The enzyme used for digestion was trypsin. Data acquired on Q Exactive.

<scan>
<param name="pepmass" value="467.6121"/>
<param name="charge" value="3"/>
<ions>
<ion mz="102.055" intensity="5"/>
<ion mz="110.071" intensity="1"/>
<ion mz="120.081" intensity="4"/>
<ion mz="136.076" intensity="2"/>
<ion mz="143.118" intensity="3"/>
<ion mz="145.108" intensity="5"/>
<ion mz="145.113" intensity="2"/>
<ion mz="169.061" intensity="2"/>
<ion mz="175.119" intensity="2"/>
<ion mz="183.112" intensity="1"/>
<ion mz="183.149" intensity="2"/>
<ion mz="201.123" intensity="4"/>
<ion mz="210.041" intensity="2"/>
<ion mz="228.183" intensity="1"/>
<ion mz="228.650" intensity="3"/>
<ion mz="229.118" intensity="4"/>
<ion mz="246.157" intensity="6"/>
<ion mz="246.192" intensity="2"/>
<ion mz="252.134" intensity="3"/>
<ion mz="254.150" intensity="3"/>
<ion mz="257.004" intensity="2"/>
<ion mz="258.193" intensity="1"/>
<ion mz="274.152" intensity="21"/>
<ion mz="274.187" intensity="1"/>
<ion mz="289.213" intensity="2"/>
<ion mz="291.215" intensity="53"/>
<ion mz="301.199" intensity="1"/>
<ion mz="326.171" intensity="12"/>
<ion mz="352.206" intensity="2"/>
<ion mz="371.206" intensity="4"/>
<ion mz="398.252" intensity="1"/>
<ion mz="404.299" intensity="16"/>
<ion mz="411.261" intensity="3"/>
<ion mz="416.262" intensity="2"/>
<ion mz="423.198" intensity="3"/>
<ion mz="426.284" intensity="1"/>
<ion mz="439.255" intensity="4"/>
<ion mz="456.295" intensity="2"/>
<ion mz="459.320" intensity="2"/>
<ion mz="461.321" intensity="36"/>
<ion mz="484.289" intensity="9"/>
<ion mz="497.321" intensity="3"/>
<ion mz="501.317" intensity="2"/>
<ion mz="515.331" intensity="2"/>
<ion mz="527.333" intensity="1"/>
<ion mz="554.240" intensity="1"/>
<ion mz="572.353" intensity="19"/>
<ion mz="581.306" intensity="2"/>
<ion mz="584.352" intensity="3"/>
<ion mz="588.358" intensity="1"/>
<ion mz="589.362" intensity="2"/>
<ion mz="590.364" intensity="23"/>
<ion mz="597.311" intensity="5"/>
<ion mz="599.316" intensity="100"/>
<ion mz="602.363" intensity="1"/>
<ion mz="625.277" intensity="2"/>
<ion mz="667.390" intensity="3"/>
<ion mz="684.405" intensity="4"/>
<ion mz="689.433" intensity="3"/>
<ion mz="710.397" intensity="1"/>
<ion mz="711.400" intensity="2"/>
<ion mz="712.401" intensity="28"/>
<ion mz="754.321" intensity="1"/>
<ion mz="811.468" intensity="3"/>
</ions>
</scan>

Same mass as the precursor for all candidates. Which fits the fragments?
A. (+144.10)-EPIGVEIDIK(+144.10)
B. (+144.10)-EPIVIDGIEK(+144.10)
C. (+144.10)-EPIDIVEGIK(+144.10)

Option C, (+144.10)-EPIDIVEGIK(+144.10).

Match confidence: firm, 99%
What each peak is:
ion	m/z
b4+	599.316
y1+	291.215
y3+	461.321
b5+	712.401
y4+	590.364
b1+	274.152
y4-H2O+	572.353
y2+	404.299
internal PID	326.171
b3+	484.289
a1+	246.157
cleaved tag	145.108
immonium E	102.055
internal PIDI	439.255
internal ID-CO	201.123
a5+	684.405
b2+	371.206
internal ID	229.118
b6+	811.468
y5+	689.433
b4-H2O+	581.306
a3+	456.295
y1-NH3+	274.187